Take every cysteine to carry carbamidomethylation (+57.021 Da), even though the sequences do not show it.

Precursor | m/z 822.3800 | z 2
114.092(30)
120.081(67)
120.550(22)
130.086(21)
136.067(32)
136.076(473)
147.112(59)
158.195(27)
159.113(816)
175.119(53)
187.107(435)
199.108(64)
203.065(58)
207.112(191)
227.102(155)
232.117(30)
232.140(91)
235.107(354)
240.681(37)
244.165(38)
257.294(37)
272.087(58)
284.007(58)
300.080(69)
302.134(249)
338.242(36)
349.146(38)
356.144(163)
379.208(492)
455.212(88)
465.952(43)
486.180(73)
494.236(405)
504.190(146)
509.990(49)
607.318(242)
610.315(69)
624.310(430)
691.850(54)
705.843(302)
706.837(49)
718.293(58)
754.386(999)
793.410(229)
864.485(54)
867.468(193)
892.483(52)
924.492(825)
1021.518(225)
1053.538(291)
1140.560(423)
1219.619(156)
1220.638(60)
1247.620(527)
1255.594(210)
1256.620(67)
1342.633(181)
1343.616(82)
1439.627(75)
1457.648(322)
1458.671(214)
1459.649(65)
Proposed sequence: SVDSDSEGIFIDFGR - confident
Elemental formula: C71H106N18O27
Monoisotopic mass: 1642.7475 Da
Share of listed intensity explained: 57%
Cleavages seen: 13 of 14
From protein: Proline-rich protein 5 (PRR5, P85299)
Location: 355-369
Precursor neutral mass: 1642.745 Da
Marked peaks:
| m/z | ion |
|---|---|
| 120.08 | imm. F |
| 159.11 | a2 |
| 175.12 | y1 |
| 187.11 | b2 |
| 203.07 | DS internal |
| 232.14 | y2 |
| 302.13 | b3 |
| 379.21 | y3 |
| 486.18 | b5-H2O |
| 494.24 | y4 |
| 504.19 | b5 |
| 607.32 | y5 |
| 754.39 | y6 |
| 867.47 | y7 |
| 924.49 | y8 |
| 1053.54 | y9 |
| 1140.56 | y10 |
| 1255.59 | y11 |
| 1342.63 | y12 |
| 1457.65 | y13 |

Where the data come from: The sample comes from Homo sapiens. Peptide fragmentation: HCD.